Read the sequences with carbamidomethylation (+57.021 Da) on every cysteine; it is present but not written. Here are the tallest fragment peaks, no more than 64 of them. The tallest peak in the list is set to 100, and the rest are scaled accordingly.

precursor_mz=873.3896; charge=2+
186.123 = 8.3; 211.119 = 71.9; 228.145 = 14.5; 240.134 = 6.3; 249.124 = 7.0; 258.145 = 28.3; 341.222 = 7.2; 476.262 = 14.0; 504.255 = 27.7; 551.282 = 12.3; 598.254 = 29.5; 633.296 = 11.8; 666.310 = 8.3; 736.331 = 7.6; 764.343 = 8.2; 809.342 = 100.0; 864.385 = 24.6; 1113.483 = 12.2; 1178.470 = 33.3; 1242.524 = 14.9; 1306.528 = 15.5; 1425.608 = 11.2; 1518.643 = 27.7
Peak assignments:
- b2-NH3, 211.119
- b9-NH3, 1178.470
- b9(2+), 598.254
- y2-H2O, 258.145
- y11, 1518.643
- b4, 504.255
- precursor-H2O(2+), 864.385
- b10-NH3, 1306.528
- y9, 1242.524
- b2, 228.145
- a4, 476.262
- y4, 551.282
- y8, 1113.483
- b5, 633.296
- y5, 666.310
- b6, 764.343
Possible sequences:
1) ARFEEMCRDQFEK (prob. 99%)
Modified residues: only the fixed ones
Chemical formula: C73H112N22O24S2
Calculated monoisotopic mass: 1744.7661 Da
Mass error: -0.8 ppm
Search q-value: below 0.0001
From protein: Heat shock 70 kDa protein (LMXM_26_1240, E9AYA3)
Protein positions: 301-313
Organism: Leishmania mexicana
Neutral mass: 1744.765 Da
Residues the ladder does not order: A1-R2, F3-E4, C7-R8, Q10-K13

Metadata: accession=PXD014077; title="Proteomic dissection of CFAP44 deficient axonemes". The sample is from Leishmania mexicana MHOM/GT/2001/U1103. Recorded for this sample: strain: MHOM/GT/2001/U1103 Cas9 T7; material: flagellar skeletons (axonemes) of promastigotes; genotype: parental (Cas9 T7); extract: detergent- and salt-insoluble flagellar skeleton fraction. Cleavage enzyme: trypsin. Fragmentation by HCD; spectra measured on Q Exactive.